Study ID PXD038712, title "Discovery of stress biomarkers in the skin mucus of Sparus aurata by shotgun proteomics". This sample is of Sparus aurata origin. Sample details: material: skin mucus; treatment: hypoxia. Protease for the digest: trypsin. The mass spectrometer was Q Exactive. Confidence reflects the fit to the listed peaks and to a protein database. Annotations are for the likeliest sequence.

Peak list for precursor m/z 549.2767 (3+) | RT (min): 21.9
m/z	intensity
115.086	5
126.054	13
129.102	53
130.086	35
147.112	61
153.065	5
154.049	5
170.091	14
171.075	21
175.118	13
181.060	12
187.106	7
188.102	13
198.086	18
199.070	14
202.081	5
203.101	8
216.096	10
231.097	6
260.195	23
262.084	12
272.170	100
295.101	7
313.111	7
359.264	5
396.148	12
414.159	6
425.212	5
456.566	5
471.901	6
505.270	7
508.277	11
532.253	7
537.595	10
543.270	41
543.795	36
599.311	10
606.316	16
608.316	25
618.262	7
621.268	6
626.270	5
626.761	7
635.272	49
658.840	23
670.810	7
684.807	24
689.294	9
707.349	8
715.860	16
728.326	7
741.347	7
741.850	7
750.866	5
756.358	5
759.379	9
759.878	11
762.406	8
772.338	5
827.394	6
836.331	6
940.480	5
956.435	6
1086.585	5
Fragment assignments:
147.112	y1
260.195	y2
359.264	y3
508.277	y8++
1086.585	y9
543.795	y9++
608.316	y10++
658.840	y11++
715.860	y12++
759.379	y13++
216.096	b2
129.102	y1-H2O
130.086	y1-NH3
599.311	y10-H2O++
707.349	y12-NH3++
750.866	y13-NH3++
198.086	b2-H2O
199.070	b2-NH3
313.111	b3-NH3
414.159	b4-NH3
635.272	b11-H2O++
684.807	b12-H2O++
741.347	b13-H2O++
188.102	a2
543.270	p-H2O+++
202.081	int. SN
203.101	int. TE-CO
231.097	int. TE
741.850	b13-H2O++ M+1
759.878	y13++ M+1
Top candidate: QSNTEANQREEVLK
Confidence in the match: confident
Mods: none
Precursor error: +0.9 ppm
Matched intensity: 60%
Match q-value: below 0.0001
Source protein: Programmed cell death 6-interacting protein (pdcd6ip, A0A671U1Q6)
Residues: 640-653
Taxon: Sparus aurata
Observed mass: 1644.808 Da